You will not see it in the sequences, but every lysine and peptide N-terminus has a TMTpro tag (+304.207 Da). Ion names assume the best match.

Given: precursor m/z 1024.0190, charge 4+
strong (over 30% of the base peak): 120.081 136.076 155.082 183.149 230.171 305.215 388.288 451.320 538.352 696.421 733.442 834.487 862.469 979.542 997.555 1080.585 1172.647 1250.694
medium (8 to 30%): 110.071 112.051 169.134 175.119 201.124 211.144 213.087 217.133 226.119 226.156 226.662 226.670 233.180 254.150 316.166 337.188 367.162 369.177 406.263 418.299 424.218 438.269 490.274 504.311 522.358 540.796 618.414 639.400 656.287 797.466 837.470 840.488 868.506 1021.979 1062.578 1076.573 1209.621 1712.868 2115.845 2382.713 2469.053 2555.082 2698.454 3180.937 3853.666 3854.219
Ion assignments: 997.555 is b6; 451.320 is y1; 834.487 is b5; 136.076 is immonium Y; 1080.585 is y8; 696.421 is y4; 733.442 is b4; 538.352 is y2; 979.542 is b6-H2O; 305.215 is cleaved tag; 120.081 is immonium F; 1250.694 is b9; 155.082 is PG internal; 868.506 is y6; 797.466 is y5; 213.087 is PD internal; 406.263 is b1; 1062.578 is y8-H2O; 540.796 is y8++; 1209.621 is y9; 618.414 is b3; 316.166 is PFA internal; 639.400 is y3; 254.150 is PGV internal; 201.124 is LS internal
Putative peptide: TVLDTYPGVSEADAGETLSSTGPFALEPDATGTSK
Estimated probability: 90%
Could also be: none in contention
Molecular formula: C166[13C]14H284N38[15N]4O65 | Calculated monoisotopic mass: 4092.0560 Da | Precursor mass error: -2.2 ppm | Bond coverage: 14 of 34 | Source protein: Protein SON (SON, P18583) | Taxon: Homo sapiens | Precursor neutral mass: 4092.047 Da

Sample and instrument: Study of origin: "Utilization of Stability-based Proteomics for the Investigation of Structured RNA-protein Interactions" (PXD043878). The sample analysed here came from Homo sapiens. Sample details: strain: LNCaP; material: nuclear lysate. Cleaved with trypsin. For these measurements the instrument was Orbitrap Exploris 480 and fragmentation was done by HCD.